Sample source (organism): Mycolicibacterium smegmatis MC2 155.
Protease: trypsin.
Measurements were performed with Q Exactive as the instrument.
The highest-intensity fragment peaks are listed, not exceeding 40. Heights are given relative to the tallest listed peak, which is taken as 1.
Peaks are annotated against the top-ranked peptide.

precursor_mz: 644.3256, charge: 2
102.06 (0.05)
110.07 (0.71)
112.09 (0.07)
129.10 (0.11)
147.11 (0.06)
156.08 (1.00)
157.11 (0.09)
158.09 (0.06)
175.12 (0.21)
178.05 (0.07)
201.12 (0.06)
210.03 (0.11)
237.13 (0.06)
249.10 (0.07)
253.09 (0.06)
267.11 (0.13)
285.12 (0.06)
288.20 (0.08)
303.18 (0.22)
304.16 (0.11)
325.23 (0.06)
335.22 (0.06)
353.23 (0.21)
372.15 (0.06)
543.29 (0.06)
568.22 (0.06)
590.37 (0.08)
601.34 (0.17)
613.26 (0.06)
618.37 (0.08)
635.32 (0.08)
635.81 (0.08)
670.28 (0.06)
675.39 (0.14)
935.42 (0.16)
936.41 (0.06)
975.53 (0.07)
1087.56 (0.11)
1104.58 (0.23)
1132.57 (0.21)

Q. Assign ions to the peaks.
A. immonium E at 102.06, immonium H at 110.07, immonium R-NH3 at 112.09, y1 at 156.08, b2-NH3 at 237.13, y2-H2O at 267.11, y2 at 285.12, a3 at 325.23, b3-H2O at 335.22, b3 at 353.23, y3 at 372.15, b6-NH3 at 601.34, y6 at 613.26, b6 at 618.37, precursor-H2O^2 at 635.32, precursor-NH3^2 at 635.81, y7 at 670.28, b7 at 675.39, y10 at 935.42, a12 at 1104.58, b12 at 1132.57

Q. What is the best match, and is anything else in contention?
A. RPVPPAGPGSSEH - secure, 99%

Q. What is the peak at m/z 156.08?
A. The signal at m/z 156.08 corresponds to y1, namely the last residue (H), charge 1+.

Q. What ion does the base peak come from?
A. The signal at m/z 156.08 is annotated y1: the last residue (H), charge 1+.

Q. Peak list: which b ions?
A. b3, b6, b7 and b12.

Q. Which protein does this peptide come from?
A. LpqE protein (MSMEI_5918, I7GFE1), residues 174 to 186.